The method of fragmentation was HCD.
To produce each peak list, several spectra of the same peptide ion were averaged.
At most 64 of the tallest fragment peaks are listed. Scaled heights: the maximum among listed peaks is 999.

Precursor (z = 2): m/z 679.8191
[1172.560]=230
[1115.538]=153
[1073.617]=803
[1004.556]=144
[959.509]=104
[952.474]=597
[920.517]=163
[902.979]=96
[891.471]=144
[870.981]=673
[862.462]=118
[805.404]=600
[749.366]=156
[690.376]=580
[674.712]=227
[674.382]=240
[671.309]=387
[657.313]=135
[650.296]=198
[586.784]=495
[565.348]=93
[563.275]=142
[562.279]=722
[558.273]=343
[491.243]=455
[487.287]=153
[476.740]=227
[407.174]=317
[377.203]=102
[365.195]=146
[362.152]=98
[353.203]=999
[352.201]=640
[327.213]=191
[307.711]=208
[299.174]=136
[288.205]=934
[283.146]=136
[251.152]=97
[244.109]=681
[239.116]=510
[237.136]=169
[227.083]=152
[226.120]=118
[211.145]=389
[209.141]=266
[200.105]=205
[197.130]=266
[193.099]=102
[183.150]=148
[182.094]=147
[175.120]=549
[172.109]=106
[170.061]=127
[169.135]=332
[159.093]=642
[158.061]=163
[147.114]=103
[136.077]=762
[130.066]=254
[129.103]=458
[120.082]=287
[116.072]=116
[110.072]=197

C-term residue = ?
Arginine (R)

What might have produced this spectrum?
WGYFDKAGQMR [secure]

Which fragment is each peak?
175.120 (y(1)), 491.243 (y(4)), 562.279 (y(5)), 690.376 (y(6)), 805.404 (y(7)), 952.474 (y(8)), 476.740 (y(8) 2+), 1115.538 (y(9)), 558.273 (y(9) 2+), 1172.560 (y(10)), 586.784 (y(10) 2+), 244.109 (b(2)), 407.174 (b(3)), 671.309 (parent-NH3 2+), 120.082 (immonium F), 136.077 (immonium Y), 159.093 (immonium W), 563.275 (y(5) isotope)

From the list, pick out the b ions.
b2 and b3.

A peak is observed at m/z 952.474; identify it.
The peak at m/z 952.474 is assigned to y(8), which represents the last 8 residues (FDKAGQMR), charge 1+.

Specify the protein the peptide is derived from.
Glucose-6-phosphate 1-dehydrogenase (zwf, P0AC53), residues 223 to 233.